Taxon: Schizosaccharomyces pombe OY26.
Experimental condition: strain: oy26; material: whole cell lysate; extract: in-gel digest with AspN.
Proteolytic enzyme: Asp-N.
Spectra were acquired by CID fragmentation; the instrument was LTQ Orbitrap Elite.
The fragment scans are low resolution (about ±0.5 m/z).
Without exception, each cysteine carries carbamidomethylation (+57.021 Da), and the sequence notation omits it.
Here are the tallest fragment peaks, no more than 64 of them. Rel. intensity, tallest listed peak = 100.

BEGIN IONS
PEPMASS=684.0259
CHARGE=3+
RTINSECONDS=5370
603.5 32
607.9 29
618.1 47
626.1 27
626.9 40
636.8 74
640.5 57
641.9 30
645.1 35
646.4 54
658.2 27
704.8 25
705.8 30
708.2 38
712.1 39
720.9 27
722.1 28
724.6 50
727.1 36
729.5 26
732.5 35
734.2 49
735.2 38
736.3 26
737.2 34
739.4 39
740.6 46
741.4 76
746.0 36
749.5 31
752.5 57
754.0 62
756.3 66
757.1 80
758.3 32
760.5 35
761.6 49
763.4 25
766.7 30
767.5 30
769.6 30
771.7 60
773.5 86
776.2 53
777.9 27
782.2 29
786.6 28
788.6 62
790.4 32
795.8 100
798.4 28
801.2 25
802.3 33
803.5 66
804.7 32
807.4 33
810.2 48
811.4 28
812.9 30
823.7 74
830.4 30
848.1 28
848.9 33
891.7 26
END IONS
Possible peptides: {"DYLGQTKIIMATNRPDTL": "tentative, 50%"}
Neutral mass: 2049.056 Da
Peaks accounted for: 618.1 (b11++), 798.4 (y7-H2O+), 803.5 (b14++)